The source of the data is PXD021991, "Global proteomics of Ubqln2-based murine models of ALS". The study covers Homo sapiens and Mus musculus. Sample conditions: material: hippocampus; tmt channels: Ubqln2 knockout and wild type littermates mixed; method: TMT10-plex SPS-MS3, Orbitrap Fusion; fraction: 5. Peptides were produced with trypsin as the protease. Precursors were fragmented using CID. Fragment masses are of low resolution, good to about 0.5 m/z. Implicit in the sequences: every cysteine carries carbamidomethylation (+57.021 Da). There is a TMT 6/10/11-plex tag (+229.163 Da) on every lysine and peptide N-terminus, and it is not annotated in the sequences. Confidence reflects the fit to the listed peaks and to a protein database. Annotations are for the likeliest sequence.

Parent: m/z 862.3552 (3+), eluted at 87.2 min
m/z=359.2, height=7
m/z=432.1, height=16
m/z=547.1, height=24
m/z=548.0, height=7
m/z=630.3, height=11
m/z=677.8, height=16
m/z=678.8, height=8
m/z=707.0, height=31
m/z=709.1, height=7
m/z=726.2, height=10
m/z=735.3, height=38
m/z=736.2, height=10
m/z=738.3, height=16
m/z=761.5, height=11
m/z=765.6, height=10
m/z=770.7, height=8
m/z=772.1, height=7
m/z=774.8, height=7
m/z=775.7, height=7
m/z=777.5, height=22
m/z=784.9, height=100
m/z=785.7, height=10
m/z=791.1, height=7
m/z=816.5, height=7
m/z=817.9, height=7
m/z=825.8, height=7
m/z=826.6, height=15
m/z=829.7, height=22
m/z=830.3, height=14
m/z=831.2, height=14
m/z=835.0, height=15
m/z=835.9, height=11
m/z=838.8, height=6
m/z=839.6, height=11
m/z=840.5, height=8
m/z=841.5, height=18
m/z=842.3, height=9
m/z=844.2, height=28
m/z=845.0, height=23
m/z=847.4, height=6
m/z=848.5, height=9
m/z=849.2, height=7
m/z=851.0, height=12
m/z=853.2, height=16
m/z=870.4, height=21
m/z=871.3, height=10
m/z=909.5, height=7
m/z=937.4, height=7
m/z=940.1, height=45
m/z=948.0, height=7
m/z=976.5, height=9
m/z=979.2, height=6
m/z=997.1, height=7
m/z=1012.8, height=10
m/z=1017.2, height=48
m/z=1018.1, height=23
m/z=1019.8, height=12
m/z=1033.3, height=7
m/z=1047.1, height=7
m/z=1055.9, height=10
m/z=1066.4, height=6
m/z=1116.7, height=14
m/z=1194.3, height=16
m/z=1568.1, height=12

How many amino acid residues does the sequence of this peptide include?
Residues: 18.

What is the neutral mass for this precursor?
The neutral mass is 2584.044 Da, from (m/z − 1.00728) × 3.

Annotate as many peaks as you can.
432.1 → y3
547.1 → y4
707.0 → y5
870.4 → y6
1017.2 → y7
359.2 → b1
630.3 → b4
777.5 → b5
937.4 → b6
1066.4 → b7
1194.3 → b8
677.8 → b9(2+)
735.3 → b10(2+)
784.9 → b11(2+)
940.1 → b13(2+)
1019.8 → b14(2+)
853.2 → y6-NH3
726.2 → b10-H2O(2+)
849.2 → b12-H2O(2+)
548.0 → y4+i
871.3 → y6+i
1018.1 → y7+i

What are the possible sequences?
EATVM[+15.9949]CEQCDVFYCDPCR (prob. 0.99)

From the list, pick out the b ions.
b1, b4, b5, b6, b7, b8, b9, b10, b11, b13 and b14.

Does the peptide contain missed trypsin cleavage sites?
Zero missed sites.

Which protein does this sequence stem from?
E3 ubiquitin-protein ligase TRIM9 (TRIM9, Q9C026, Homo sapiens), residues 177 to 194; it is shared, with other genes numbering 1.

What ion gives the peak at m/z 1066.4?
At m/z 1066.4 the ion is b7, which denotes the first 7 residues (EATVMCE), charge 1+.